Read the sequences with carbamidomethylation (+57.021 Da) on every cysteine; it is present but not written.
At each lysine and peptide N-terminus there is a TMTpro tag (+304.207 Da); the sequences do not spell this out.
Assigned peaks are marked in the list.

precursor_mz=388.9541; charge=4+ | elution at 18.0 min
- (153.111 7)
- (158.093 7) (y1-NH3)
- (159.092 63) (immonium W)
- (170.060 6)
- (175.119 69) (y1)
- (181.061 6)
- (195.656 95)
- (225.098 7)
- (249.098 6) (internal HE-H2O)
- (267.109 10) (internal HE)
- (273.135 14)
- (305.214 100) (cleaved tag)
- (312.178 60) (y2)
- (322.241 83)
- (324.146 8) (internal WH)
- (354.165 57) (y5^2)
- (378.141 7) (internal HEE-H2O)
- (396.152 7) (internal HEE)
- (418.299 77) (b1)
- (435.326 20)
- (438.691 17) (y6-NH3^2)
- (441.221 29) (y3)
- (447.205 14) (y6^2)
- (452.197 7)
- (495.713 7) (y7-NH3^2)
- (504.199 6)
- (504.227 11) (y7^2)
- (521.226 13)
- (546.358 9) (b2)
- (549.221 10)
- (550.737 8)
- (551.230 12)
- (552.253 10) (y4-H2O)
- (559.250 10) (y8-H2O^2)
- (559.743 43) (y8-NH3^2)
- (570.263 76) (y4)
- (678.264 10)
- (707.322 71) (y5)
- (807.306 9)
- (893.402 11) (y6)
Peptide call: IQNWHEEHR [0.99]
Chemical formula: C62[13C]7H102N20[15N]2O19
Calculated mass: 1551.7867 Da
Error: +0.4 ppm
Backbone bonds with an ion: 8 of 8
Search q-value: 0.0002
From protein: Radixin (Rdx, P26043)
Species: Mus musculus
Observed mass: 1551.787 Da

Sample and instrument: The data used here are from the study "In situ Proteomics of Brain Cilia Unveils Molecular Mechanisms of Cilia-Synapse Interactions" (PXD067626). The sample was taken from Mus musculus. Experimental condition: extract: streptavidin-enriched biotinylated proteins; fraction: fraction 5. Protease for the digest: trypsin. For these spectra the fragmentation method was HCD.